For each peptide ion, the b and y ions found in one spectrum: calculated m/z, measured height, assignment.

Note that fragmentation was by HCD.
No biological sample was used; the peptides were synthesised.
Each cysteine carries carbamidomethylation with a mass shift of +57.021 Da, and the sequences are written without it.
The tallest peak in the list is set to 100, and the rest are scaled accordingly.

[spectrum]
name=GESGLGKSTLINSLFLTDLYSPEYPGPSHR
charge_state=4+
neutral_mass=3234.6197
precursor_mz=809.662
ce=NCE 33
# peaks
mz: 650.337 abundance: 100 assignment: y6
mz: 1039.496 abundance: 61 assignment: y9
mz: 1126.528 abundance: 42 assignment: y10
mz: 930.489 abundance: 28 assignment: b10
mz: 1289.591 abundance: 24 assignment: y11
mz: 520.251 abundance: 22 assignment: y9²⁺
mz: 813.400 abundance: 22 assignment: y7
mz: 187.071 abundance: 15 assignment: b2
mz: 1043.573 abundance: 15 assignment: b11
mz: 931.480 abundance: 15 assignment: y25³⁺
mz: 325.672 abundance: 14 assignment: y6²⁺
mz: 563.767 abundance: 13 assignment: y10²⁺
mz: 175.119 abundance: 13 assignment: y1
mz: 622.828 abundance: 13 assignment: b13²⁺
mz: 939.955 abundance: 12 assignment: y16²⁺
mz: 553.284 abundance: 11 assignment: y5
mz: 315.166 abundance: 11 assignment: b7²⁺
mz: 496.263 abundance: 9 assignment: y4
mz: 407.204 abundance: 8 assignment: y7²⁺
mz: 444.209 abundance: 7 assignment: b5
mz: 912.473 abundance: 7 assignment: y24³⁺
mz: 942.443 abundance: 6 assignment: y8
mz: 866.420 abundance: 6 assignment: y15²⁺
mz: 817.405 abundance: 6 assignment: b9
mz: 645.299 abundance: 6 assignment: y11²⁺
mz: 1244.648 abundance: 5 assignment: b13
mz: 629.325 abundance: 5 assignment: b7
mz: 1517.702 abundance: 5 assignment: y13
mz: 1402.675 abundance: 5 assignment: y12
mz: 759.355 abundance: 5 assignment: y13²⁺
mz: 1157.616 abundance: 4 assignment: b12
mz: 679.370 abundance: 4 assignment: b14²⁺
mz: 1618.750 abundance: 4 assignment: y14
mz: 752.904 abundance: 4 assignment: b15²⁺
mz: 716.357 abundance: 4 assignment: b8
mz: 579.312 abundance: 4 assignment: b12²⁺
mz: 274.103 abundance: 4 assignment: b3
mz: 1357.732 abundance: 3 assignment: b14
mz: 701.841 abundance: 3 assignment: y12²⁺
mz: 465.748 abundance: 3 assignment: b10²⁺
mz: 522.290 abundance: 3 assignment: b11²⁺
mz: 1040.013 abundance: 3 assignment: y18²⁺
mz: 331.125 abundance: 2 assignment: b4
mz: 501.230 abundance: 1 assignment: b6

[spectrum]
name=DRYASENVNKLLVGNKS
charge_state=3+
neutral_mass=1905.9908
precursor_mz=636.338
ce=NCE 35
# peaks
mz: 836.353 abundance: 100 assignment: b7
mz: 645.826 abundance: 65 assignment: b11²⁺
mz: 722.310 abundance: 60 assignment: b6
mz: 234.145 abundance: 48 assignment: y2
mz: 617.362 abundance: 39 assignment: y6
mz: 405.209 abundance: 39 assignment: y4
mz: 935.422 abundance: 37 assignment: b8
mz: 504.278 abundance: 36 assignment: y5
mz: 1049.465 abundance: 35 assignment: b9
mz: 506.236 abundance: 32 assignment: b4
mz: 730.446 abundance: 28 assignment: y7
mz: 593.268 abundance: 26 assignment: b5
mz: 702.367 abundance: 22 assignment: b12²⁺
mz: 272.135 abundance: 13 assignment: b2
mz: 468.215 abundance: 11 assignment: b8²⁺
mz: 972.584 abundance: 11 assignment: y9
mz: 418.680 abundance: 11 assignment: b7²⁺
mz: 106.050 abundance: 10 assignment: y1
mz: 589.283 abundance: 10 assignment: b10²⁺
mz: 348.188 abundance: 9 assignment: y3
mz: 858.541 abundance: 9 assignment: y8
mz: 1177.560 abundance: 8 assignment: b10
mz: 435.199 abundance: 7 assignment: b3
mz: 429.774 abundance: 6 assignment: y8²⁺
mz: 486.795 abundance: 6 assignment: y9²⁺
mz: 751.902 abundance: 5 assignment: b13²⁺
mz: 780.412 abundance: 4 assignment: b14²⁺
mz: 525.236 abundance: 3 assignment: b9²⁺
mz: 361.659 abundance: 2 assignment: b6²⁺
mz: 536.330 abundance: 2 assignment: y10²⁺
mz: 593.351 abundance: 2 assignment: y11²⁺
mz: 297.138 abundance: 1 assignment: b5²⁺

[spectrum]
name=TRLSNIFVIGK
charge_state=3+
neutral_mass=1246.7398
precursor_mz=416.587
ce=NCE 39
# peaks
mz: 572.315 abundance: 100 assignment: b5
mz: 204.134 abundance: 82 assignment: y2
mz: 317.218 abundance: 40 assignment: y3
mz: 147.113 abundance: 33 assignment: y1
mz: 416.287 abundance: 24 assignment: y4
mz: 186.124 abundance: 16 assignment: b3²⁺
mz: 458.272 abundance: 13 assignment: b4
mz: 685.399 abundance: 13 assignment: b6
mz: 563.355 abundance: 11 assignment: y5
mz: 258.156 abundance: 10 assignment: b2
mz: 371.240 abundance: 4 assignment: b3
mz: 832.468 abundance: 2 assignment: b7
mz: 159.113 abundance: 2 assignment: y3²⁺

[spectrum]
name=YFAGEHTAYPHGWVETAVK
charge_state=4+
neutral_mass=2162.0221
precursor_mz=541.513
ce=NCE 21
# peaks
mz: 618.304 abundance: 100 assignment: y17³⁺
mz: 667.327 abundance: 31 assignment: y18³⁺
mz: 311.139 abundance: 14 assignment: b2
mz: 594.625 abundance: 6 assignment: y16³⁺
mz: 889.478 abundance: 2 assignment: y8
mz: 729.872 abundance: 2 assignment: y13²⁺
mz: 547.309 abundance: 2 assignment: y5
mz: 147.113 abundance: 2 assignment: y1
mz: 679.349 abundance: 1 assignment: y12²⁺
mz: 425.524 abundance: 1 assignment: b11³⁺
mz: 646.377 abundance: 1 assignment: y6
mz: 382.176 abundance: 1 assignment: b3
mz: 353.153 abundance: 1 assignment: b6²⁺
mz: 532.604 abundance: 1 assignment: y14³⁺
mz: 444.532 abundance: 1 assignment: b12³⁺
mz: 439.196 abundance: 1 assignment: b8²⁺
mz: 439.198 abundance: 1 assignment: b4

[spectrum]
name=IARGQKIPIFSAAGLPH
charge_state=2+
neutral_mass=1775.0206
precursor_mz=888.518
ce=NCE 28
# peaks
mz: 253.130 abundance: 100 assignment: y2
mz: 1523.906 abundance: 47 assignment: b15
mz: 767.489 abundance: 17 assignment: b7
mz: 156.077 abundance: 17 assignment: y1
mz: 762.456 abundance: 15 assignment: b15²⁺
mz: 705.914 abundance: 14 assignment: b14²⁺
mz: 1009.547 abundance: 10 assignment: y10
mz: 1410.822 abundance: 5 assignment: b14
mz: 423.235 abundance: 5 assignment: y4
mz: 1353.800 abundance: 4 assignment: b13
mz: 810.983 abundance: 4 assignment: b16²⁺
mz: 977.625 abundance: 4 assignment: b9
mz: 494.272 abundance: 4 assignment: y5
mz: 654.405 abundance: 3 assignment: b6
mz: 1124.694 abundance: 3 assignment: b10
mz: 366.214 abundance: 3 assignment: y3
mz: 1282.763 abundance: 3 assignment: b12
mz: 652.341 abundance: 2 assignment: y7
mz: 799.410 abundance: 2 assignment: y8
mz: 341.230 abundance: 1 assignment: b3
mz: 565.309 abundance: 1 assignment: y6
mz: 526.310 abundance: 1 assignment: b5
mz: 641.885 abundance: 1 assignment: b12²⁺
mz: 1435.806 abundance: 1 assignment: y14
mz: 1211.726 abundance: 1 assignment: b11
mz: 677.404 abundance: 1 assignment: b13²⁺
mz: 864.541 abundance: 1 assignment: b8
mz: 1122.631 abundance: 1 assignment: y11
mz: 562.851 abundance: 1 assignment: b10²⁺

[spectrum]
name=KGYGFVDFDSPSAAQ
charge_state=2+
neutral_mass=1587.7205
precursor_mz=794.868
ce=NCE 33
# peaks
mz: 147.076 abundance: 100 assignment: y1
mz: 1116.500 abundance: 78 assignment: b10
mz: 218.114 abundance: 54 assignment: y2
mz: 1029.468 abundance: 44 assignment: b9
mz: 652.345 abundance: 43 assignment: b6
mz: 767.372 abundance: 35 assignment: b7
mz: 553.277 abundance: 32 assignment: b5
mz: 473.235 abundance: 30 assignment: y5
mz: 558.753 abundance: 27 assignment: b10²⁺
mz: 914.441 abundance: 20 assignment: b8
mz: 650.796 abundance: 12 assignment: b12²⁺
mz: 349.187 abundance: 11 assignment: b3
mz: 607.280 abundance: 10 assignment: b11²⁺
mz: 289.151 abundance: 9 assignment: y3
mz: 515.237 abundance: 9 assignment: b9²⁺
mz: 406.208 abundance: 7 assignment: b4
mz: 1300.584 abundance: 5 assignment: b12
mz: 686.314 abundance: 5 assignment: b13²⁺
mz: 186.124 abundance: 4 assignment: b2
mz: 560.267 abundance: 4 assignment: y6
mz: 1371.622 abundance: 3 assignment: b13
mz: 721.833 abundance: 3 assignment: b14²⁺
mz: 376.183 abundance: 2 assignment: y4
mz: 384.190 abundance: 2 assignment: b7²⁺
mz: 457.724 abundance: 1 assignment: b8²⁺
mz: 1213.552 abundance: 1 assignment: b11

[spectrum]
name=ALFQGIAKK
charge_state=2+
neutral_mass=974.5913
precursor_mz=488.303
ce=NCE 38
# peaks
mz: 516.350 abundance: 100 assignment: y5
mz: 791.477 abundance: 91 assignment: y7
mz: 185.128 abundance: 59 assignment: b2
mz: 346.245 abundance: 53 assignment: y3
mz: 275.208 abundance: 41 assignment: y2
mz: 644.409 abundance: 37 assignment: y6
mz: 147.113 abundance: 31 assignment: y1
mz: 396.242 abundance: 12 assignment: y7²⁺
mz: 459.329 abundance: 11 assignment: y4
mz: 517.277 abundance: 7 assignment: b5
mz: 332.197 abundance: 6 assignment: b3
mz: 904.561 abundance: 5 assignment: y8
mz: 452.784 abundance: 4 assignment: y8²⁺
mz: 322.708 abundance: 1 assignment: y6²⁺
mz: 630.361 abundance: 1 assignment: b6

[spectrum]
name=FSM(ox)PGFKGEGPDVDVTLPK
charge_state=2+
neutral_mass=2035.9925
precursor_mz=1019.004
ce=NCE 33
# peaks
mz: 244.166 abundance: 100 assignment: y2
mz: 828.436 abundance: 31 assignment: y16²⁺
mz: 1226.626 abundance: 19 assignment: y12
mz: 382.143 abundance: 12 assignment: b3
mz: 147.113 abundance: 11 assignment: y1
mz: 458.297 abundance: 11 assignment: y4
mz: 740.824 abundance: 11 assignment: b14²⁺
mz: 357.250 abundance: 10 assignment: y3
mz: 1040.562 abundance: 10 assignment: y10
mz: 557.366 abundance: 10 assignment: y5
mz: 997.445 abundance: 7 assignment: b9
mz: 683.311 abundance: 7 assignment: b13²⁺
mz: 672.393 abundance: 6 assignment: y6
mz: 1354.721 abundance: 6 assignment: y13
mz: 771.461 abundance: 6 assignment: y7
mz: 633.777 abundance: 5 assignment: b12²⁺
mz: 1655.864 abundance: 4 assignment: y16
mz: 983.541 abundance: 2 assignment: y9
mz: 536.217 abundance: 2 assignment: b5
mz: 1169.605 abundance: 2 assignment: y11
mz: 840.882 abundance: 2 assignment: b16²⁺
mz: 811.381 abundance: 2 assignment: b7
mz: 1793.841 abundance: 2 assignment: b17
mz: 235.108 abundance: 2 assignment: b2

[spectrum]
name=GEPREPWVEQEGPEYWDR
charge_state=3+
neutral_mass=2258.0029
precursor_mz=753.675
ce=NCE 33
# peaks
mz: 922.405 abundance: 100 assignment: y7
mz: 865.384 abundance: 48 assignment: y6
mz: 1051.448 abundance: 42 assignment: y8
mz: 951.468 abundance: 41 assignment: b8
mz: 852.400 abundance: 40 assignment: b7
mz: 476.225 abundance: 36 assignment: y3
mz: 639.289 abundance: 36 assignment: y4
mz: 1080.511 abundance: 34 assignment: b9
mz: 175.119 abundance: 33 assignment: y1
mz: 666.321 abundance: 25 assignment: b6
mz: 433.196 abundance: 22 assignment: y6²⁺
mz: 1036.977 abundance: 17 assignment: y16²⁺
mz: 1308.549 abundance: 16 assignment: y10
mz: 1179.506 abundance: 15 assignment: y9
mz: 569.268 abundance: 15 assignment: b5
mz: 187.071 abundance: 15 assignment: b2
mz: 768.331 abundance: 14 assignment: y5
mz: 290.146 abundance: 9 assignment: y2
mz: 1208.569 abundance: 8 assignment: b10
mz: 461.706 abundance: 6 assignment: y7²⁺
mz: 1394.634 abundance: 6 assignment: b12
mz: 540.759 abundance: 5 assignment: b9²⁺
mz: 284.124 abundance: 5 assignment: b3
mz: 1337.612 abundance: 5 assignment: b11
mz: 440.225 abundance: 5 assignment: b4
mz: 426.704 abundance: 3 assignment: b7²⁺
mz: 604.788 abundance: 2 assignment: b10²⁺
mz: 1407.618 abundance: 2 assignment: y11
mz: 669.310 abundance: 2 assignment: b11²⁺